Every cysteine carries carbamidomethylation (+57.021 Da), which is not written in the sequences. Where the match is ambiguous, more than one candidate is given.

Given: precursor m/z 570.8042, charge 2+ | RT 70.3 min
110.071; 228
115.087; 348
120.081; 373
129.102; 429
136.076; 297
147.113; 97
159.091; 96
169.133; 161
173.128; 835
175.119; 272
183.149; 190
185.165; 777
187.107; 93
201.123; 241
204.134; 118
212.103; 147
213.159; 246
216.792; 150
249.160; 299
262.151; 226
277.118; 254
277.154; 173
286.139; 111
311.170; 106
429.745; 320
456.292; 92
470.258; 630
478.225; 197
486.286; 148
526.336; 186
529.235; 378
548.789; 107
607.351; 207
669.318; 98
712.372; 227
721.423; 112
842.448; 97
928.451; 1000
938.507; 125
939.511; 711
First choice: LVSEFNYIR, probability 90%
Chemical formula: C53H81N13O15; Calculated monoisotopic mass: 1139.5975 Da; Mass error: -3.2 ppm; Share of listed intensity explained: 29%; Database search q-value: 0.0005; Source protein: V-type proton ATPase subunit (A0A0F7SYP6); Stretches of unproven order: L1-V2, S3-E4, F5-I8
What each peak is: 175.119: y1, 712.372: y5, 928.451: y7, 213.159: b2, 185.165: a2, 120.081: F immonium, 136.076: Y immonium

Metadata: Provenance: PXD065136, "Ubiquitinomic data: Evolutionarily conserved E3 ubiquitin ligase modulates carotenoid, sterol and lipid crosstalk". Sample source (organism): Phaffia rhodozyma. Experimental condition: strain: CBS 6938; material: cells; time: 12 h culture; extract: K-ε-GG ubiquitin remnant peptide enrichment. Protease used: trypsin. Spectra from Q Exactive HF-X, fragmentation method HCD.